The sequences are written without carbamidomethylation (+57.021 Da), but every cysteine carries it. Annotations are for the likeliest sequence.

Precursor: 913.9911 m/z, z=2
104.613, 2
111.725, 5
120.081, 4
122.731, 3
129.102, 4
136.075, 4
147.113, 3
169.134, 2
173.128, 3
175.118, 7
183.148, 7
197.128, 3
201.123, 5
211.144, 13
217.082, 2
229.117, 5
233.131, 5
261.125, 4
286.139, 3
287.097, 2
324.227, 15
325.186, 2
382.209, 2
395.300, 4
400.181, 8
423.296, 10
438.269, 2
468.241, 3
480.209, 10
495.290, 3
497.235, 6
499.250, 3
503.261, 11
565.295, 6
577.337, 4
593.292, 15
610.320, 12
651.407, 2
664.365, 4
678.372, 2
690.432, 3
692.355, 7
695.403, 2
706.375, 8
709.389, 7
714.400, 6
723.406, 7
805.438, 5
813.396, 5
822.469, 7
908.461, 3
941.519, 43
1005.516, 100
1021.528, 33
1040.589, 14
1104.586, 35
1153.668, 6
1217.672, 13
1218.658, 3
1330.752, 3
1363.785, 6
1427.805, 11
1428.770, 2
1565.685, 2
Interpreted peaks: y1 175.118; y7 908.461; y8 1005.516; y8++ 503.261; y9 1104.586; y10 1217.672; y11 1330.752; y12 1427.805; y12++ 714.400; b2 229.117; b3 286.139; b4 400.181; b5 497.235; b6 610.320; b7 723.406; b8 822.469; y8-CH4SO 941.519; y9-CH4SO 1040.589; y10-CH4SO 1153.668; b5-NH3 480.209; b6-NH3 593.292; b7-NH3 706.375; b8-NH3 805.438; a2 201.123; a7 695.403; internal VP-CO 169.134; internal PL-CO 183.148; internal VP 197.128; internal PL 211.144; internal DGN 287.097; internal PLI 324.227; internal NPL 325.186; internal GNPL 382.209; internal PLIV 423.296; internal NPLI 438.269; Y immonium 136.075
Likeliest peptide: IDGNPLIVPPM[Oxidation]YVVQR
P(correct): 0.99
Mods: oxidation on M11
Formula: C83H135N21O23S
Monoisotopic mass: 1825.9760 Da
Intensity explained: 75%
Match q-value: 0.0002
From protein: Uncharacterized protein (AXG93_1335s1320, A0A176W693)
Position in protein: 354-369
Protein's organism: Marchantia polymorpha
Order not fixed by the main ion series: I1-D2, P10-Q15

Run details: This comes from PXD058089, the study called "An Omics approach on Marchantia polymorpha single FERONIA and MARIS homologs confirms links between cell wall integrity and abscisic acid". The sample material stems from Marchantia polymorpha. Thalli with rhizoids ground, urea/DTT extraction, chloroform-methanol precipitation, trypsin digest; pooled library SCX StageTip fractionation; EASY-nLC 1200 C18 nanoLC, Q Exactive Plus, data-dependent Top15 HCD. Recorded for this sample: run type: fraction series; material: thallus with rhizoids; pooled conditions: Tak-1, Tak-2, Mpfer-1, Mpmri-1; extract: strong cation exchange fractionation; fraction: SCX fraction 6. Proteins were proteolysed with trypsin. The instrument in this experiment was Q Exactive Plus; ions were fragmented by HCD.